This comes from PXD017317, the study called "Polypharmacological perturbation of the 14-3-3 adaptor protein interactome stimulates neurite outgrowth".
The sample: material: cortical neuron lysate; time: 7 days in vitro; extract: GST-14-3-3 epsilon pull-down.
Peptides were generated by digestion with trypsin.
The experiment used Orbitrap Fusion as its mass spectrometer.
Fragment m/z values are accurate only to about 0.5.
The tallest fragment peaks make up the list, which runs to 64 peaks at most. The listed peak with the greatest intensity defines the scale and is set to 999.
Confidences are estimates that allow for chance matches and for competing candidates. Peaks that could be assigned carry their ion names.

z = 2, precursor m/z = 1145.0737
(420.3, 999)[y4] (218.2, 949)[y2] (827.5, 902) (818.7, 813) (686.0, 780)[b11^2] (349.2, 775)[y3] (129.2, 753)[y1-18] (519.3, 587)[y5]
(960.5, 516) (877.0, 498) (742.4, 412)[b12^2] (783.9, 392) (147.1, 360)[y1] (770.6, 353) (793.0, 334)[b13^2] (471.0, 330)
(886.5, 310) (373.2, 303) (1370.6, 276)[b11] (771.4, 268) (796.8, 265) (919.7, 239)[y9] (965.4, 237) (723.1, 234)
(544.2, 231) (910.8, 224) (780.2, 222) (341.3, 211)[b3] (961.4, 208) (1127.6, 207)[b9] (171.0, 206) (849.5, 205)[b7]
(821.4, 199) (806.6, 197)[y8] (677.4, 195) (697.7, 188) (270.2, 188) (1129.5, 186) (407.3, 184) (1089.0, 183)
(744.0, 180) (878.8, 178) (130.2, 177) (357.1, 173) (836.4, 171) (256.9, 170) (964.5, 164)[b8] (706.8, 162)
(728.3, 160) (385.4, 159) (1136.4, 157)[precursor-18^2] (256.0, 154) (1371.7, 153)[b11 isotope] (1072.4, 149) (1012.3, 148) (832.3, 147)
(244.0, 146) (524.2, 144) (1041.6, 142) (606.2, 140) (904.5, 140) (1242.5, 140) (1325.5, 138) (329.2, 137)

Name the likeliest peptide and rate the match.
IKVENQHDYQDITSVVAMAK
Probability: 0.90